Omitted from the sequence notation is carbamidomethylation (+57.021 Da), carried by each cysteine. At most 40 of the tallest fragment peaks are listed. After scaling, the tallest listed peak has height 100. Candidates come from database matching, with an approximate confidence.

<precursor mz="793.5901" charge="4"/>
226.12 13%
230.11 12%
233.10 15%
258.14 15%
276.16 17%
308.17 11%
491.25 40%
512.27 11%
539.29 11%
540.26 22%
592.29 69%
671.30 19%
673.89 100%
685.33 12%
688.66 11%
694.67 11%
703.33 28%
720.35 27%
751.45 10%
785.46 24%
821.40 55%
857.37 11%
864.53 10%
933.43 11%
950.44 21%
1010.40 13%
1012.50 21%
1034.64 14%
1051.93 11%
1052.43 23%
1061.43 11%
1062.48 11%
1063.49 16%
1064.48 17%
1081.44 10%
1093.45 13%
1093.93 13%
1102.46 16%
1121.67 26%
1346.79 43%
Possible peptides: {"MTVAHMWYDETIHECDTTETQTSQEK": "probable, 90%"}
PTMs: only the fixed ones; Calculated mass: 3170.3267 Da; Explained intensity: 52%; Cleavages seen: 11 of 25; Measured neutral mass: 3170.331 Da; Residues whose order the peaks leave open: M1-T2, V3-H5, Y8-D16, S23-Q24, E25-K26
Annotated peaks: 230.11: int. TQ, 233.10: b2, 258.14: y2-H2O, 276.16: y2, 308.17: int. VAH, 491.25: y4, 512.27: a5, 540.26: b5, 592.29: y5, 671.30: b6, 703.33: y6-NH3, 720.35: y6, 821.40: y7, 857.37: b7, 950.44: y8, 1010.40: b16(2+), 1051.93: b17-H2O(2+), 1052.43: b17-H2O(2+) isotope, 1102.46: b18-H2O(2+)
Another precursor seems to contribute: QLPQSGLLLVTGPHK [z=2] - 539.29: y5, 751.45: y7, 864.53: y8, 1034.64: y10, 1121.67: y11, 1346.79: y13

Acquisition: For digestion, trypsin was used. MS2 fragmentation method: HCD.